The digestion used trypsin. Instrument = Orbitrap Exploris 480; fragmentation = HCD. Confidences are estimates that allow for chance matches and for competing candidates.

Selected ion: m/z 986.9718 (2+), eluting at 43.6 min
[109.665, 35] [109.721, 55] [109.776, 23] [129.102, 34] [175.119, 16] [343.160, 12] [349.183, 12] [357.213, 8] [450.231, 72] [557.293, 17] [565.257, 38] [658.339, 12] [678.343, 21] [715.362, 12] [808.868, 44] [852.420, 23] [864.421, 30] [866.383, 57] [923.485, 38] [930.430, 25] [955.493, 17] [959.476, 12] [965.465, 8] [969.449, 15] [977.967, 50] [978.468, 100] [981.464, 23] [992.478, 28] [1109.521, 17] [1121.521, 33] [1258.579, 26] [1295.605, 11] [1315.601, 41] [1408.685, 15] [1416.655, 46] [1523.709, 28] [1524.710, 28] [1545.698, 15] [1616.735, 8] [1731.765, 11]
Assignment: IKDAETGHEQWIDTSSR - almost certain, 99%
Chemical formula: C83H129N25O31; Matched intensity: 78%; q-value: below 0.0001; Source protein: DUF58 domain-containing protein (DW712_12770, A0A139KQL0); Location: 224-240; Precursor neutral mass: 1971.929 Da
Ions assigned: 175.119 (y1 +R) | 349.183 (y3 +SS) | 450.231 (y4 +T) | 565.257 (y5 +D) | 678.343 (y6 +I) | 864.421 (y7 +W) | 992.478 (y8 +Q) | 1121.521 (y9 +E) | 1258.579 (y10 +H) | 1315.601 (y11 +G) | 1416.655 (y12 +T) | 1545.698 (y13 +E) | 1616.735 (y14 +A) | 808.868 (y14++) | 1731.765 (y15 +D) | 866.383 (y15++) | 930.430 (y16++ +K) | 357.213 (b3 +IKD) | 557.293 (b5 +AE) | 658.339 (b6 +T) | 715.362 (b7 +G) | 852.420 (b8 +H) | 981.464 (b9 +E) | 1109.521 (b10 +Q) | 1295.605 (b11 +W) | 1408.685 (b12 +I) | 1523.709 (b13 +D) | 977.967 (prec-H2O++) | 978.468 (prec-H2O++ iso1) | 1524.710 (b13 iso1)